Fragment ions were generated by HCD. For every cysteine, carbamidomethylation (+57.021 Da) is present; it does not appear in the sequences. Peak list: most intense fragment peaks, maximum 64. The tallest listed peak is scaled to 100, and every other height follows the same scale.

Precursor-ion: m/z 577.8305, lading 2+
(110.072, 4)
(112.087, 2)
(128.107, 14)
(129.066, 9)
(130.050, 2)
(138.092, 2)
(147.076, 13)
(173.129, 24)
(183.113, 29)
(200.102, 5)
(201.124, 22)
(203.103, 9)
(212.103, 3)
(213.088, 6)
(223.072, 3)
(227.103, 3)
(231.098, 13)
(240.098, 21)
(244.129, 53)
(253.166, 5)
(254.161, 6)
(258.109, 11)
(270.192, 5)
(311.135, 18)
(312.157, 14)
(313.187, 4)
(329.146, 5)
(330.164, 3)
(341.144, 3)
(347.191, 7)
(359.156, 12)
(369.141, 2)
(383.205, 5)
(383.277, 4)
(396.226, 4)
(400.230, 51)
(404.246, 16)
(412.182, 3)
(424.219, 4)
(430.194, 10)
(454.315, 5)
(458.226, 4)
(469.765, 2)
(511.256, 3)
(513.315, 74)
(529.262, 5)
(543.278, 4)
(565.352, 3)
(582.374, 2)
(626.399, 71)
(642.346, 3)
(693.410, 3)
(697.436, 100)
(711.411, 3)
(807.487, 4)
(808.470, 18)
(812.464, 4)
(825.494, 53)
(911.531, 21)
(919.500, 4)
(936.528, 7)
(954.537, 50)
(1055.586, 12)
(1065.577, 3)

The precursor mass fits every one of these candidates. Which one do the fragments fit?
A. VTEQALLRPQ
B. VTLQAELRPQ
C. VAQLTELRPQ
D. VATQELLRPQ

The answer is A.

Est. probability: 99%
Assignments:
112.087	imm R-NH3
129.066	y1-H2O
130.050	y1-NH3
147.076	y1
173.129	a2
183.113	b2-H2O
200.102	internal QA
201.124	b2
203.103	internal TE-CO
213.088	internal TE-H2O
227.103	y2-NH3
231.098	internal TE
240.098	internal EQ-H2O
244.129	y2
254.161	internal RP
258.109	internal EQ
270.192	internal LR
311.135	internal EQA-H2O
312.157	b3-H2O
313.187	internal QAL
329.146	internal EQA
330.164	b3
341.144	internal TEQ-H2O
359.156	internal TEQ
383.205	y3-NH3
383.277	internal LLR
400.230	y3
430.194	internal TEQA
454.315	internal ALLR
458.226	b4
511.256	b5-H2O
513.315	y4
529.262	b5
626.399	y5
642.346	b6
697.436	y6
808.470	y7-NH3
825.494	y7
911.531	b8
936.528	y8-H2O
954.537	y8
1055.586	y9